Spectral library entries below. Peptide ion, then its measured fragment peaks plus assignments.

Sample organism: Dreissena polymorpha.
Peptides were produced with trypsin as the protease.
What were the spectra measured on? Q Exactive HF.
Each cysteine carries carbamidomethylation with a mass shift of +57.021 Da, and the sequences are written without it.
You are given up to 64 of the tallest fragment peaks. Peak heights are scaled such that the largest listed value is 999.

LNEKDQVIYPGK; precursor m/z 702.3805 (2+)
101.07	57	imm Q
102.05	48	imm E
110.07	170	?
127.09	192	internal PG-CO
129.10	734	y1-H2O
130.09	162	y1-NH3
136.08	455	imm Y
147.11	251	y1
155.08	73	internal PG
175.12	230	?
178.06	43	?
186.12	46	y2-H2O
195.09	56	?
204.13	429	y2
214.66	167	?
216.52	42	?
228.13	162	b2
240.13	62	?
244.09	51	internal NE
244.17	73	?
253.09	47	?
265.12	80	?
288.65	45	?
301.15	69	?
301.19	999	y3
314.14	84	?
324.19	60	?
338.19	67	?
343.16	68	internal DQV
412.25	63	?
464.25	180	y4
647.38	45	?
675.37	47	?
728.36	49	b6
827.43	45	b7
845.36	45	?
905.47	50	?
919.50	47	y8
Confidence: almost certain, 99%

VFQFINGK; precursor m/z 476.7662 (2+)
70.07	43	?
72.08	588	imm V
84.04	68	imm Q-NH3
84.08	100	imm K-NH3
86.09	14	?
86.10	337	imm L/I
101.07	134	imm Q
102.05	12	?
104.05	10	?
115.09	13	?
120.08	999	imm F
128.11	11	?
129.10	128	y1-H2O
130.09	27	y1-NH3
136.08	40	?
143.08	12	?
147.11	64	y1
165.10	75	?
173.13	14	?
175.12	16	?
186.12	26	y2-H2O
204.13	134	y2
215.14	10	?
219.15	407	a2
228.13	27	internal IN
230.13	12	?
231.11	38	?
233.16	60	internal FI-CO
247.14	65	b2
248.14	48	internal FQ-CO
249.12	13	?
256.13	27	?
258.12	45	?
259.11	35	?
261.16	33	internal FI
273.16	15	?
276.13	166	internal FQ
283.14	55	?
301.15	137	y3-NH3
318.18	252	y3
344.69	43	?
371.21	12	?
372.19	10	?
375.20	40	b3
389.22	29	internal QFI
414.23	39	y4-NH3
423.20	39	internal FQF
431.26	105	y4
560.28	15	?
561.31	12	y5-NH3
578.33	160	y5
672.34	16	?
676.33	16	?
688.38	51	?
689.36	122	y6-NH3
706.39	52	y6
853.45	13	?
Confidence: almost certain, 99%

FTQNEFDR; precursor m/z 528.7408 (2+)
74.06	133	imm T
83.06	30	?
84.04	185	imm E-H2O
84.08	287	?
86.10	423	?
87.06	58	imm N
88.04	44	imm D
101.07	233	imm Q
102.06	90	imm E
104.05	30	?
110.07	947	?
112.09	42	imm R-NH3
119.08	48	?
120.07	51	?
120.08	999	imm F
127.09	30	?
129.10	286	?
130.09	56	?
136.08	178	?
143.12	37	?
145.06	99	?
147.11	148	?
158.09	30	y1-NH3
166.06	31	?
171.11	35	?
175.12	546	y1
176.11	350	?
181.06	28	?
184.07	39	?
186.09	117	?
187.14	41	?
195.09	32	?
201.10	33	?
212.07	33	?
221.13	259	a2
230.11	29	?
234.15	46	?
237.13	30	?
249.12	55	b2
262.15	30	?
273.12	44	y2-NH3
290.15	111	y2
296.15	32	?
304.16	56	?
314.15	96	?
356.72	37	?
395.68	50	y6-H2O^2
437.21	98	y3
439.16	37	?
490.24	192	?
491.24	32	?
507.77	79	?
548.25	37	y4-H2O
566.26	151	y4
627.30	218	?
663.27	47	y5-NH3
680.30	378	y5
712.43	93	?
726.36	126	?
790.34	52	y6-H2O
791.33	185	y6-NH3
808.36	278	y6
909.41	121	y7
Confidence: almost certain, 99%